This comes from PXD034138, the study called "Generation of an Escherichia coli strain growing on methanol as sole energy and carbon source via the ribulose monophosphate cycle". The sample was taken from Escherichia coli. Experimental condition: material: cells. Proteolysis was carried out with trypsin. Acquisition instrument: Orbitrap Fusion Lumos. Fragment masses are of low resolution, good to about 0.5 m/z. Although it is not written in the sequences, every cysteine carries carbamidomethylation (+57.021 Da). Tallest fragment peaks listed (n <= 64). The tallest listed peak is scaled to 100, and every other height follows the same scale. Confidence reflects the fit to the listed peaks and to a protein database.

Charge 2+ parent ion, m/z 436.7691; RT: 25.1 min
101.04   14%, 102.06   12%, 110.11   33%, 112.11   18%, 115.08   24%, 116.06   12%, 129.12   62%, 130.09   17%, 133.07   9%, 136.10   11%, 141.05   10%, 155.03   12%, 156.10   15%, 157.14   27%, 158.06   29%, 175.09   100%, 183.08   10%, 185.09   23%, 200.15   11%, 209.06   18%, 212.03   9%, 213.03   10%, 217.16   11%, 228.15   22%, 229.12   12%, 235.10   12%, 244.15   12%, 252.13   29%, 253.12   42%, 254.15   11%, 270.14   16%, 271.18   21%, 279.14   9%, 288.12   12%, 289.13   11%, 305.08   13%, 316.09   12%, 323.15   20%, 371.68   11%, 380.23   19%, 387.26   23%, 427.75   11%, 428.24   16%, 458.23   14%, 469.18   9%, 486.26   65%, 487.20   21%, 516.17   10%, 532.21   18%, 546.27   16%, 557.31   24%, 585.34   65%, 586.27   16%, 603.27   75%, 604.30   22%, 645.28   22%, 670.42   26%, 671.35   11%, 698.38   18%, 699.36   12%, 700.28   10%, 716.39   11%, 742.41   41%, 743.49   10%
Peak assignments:
y1-H2O	157.14
y1-NH3	158.06
y1	175.09
b2-H2O	252.13
b2-NH3	253.12
b2	270.14
y2-NH3	271.18
y2	288.12
y6²⁺	380.23
y3	387.26
p-H2O²⁺	427.75
b4	486.26
b4 iso1	487.20
b5	585.34
y5	603.27
y5 iso1	604.30
b6	698.38
y6-NH3	742.41
y6-NH3 iso1	743.49
Top hit: IRSEVLR
Confidence in the match: 99%
PTMs: none | Molecular formula: C37H69N13O11 | Monoisotopic mass: 871.5240 Da | Mass error: -0.3 ppm | Matched intensity: 48% | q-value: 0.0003 | From protein: Phosphomethylpyrimidine synthase (thiC, Q8X6X9) | Location: 176-182 | Residues the ladder does not order: S3-E4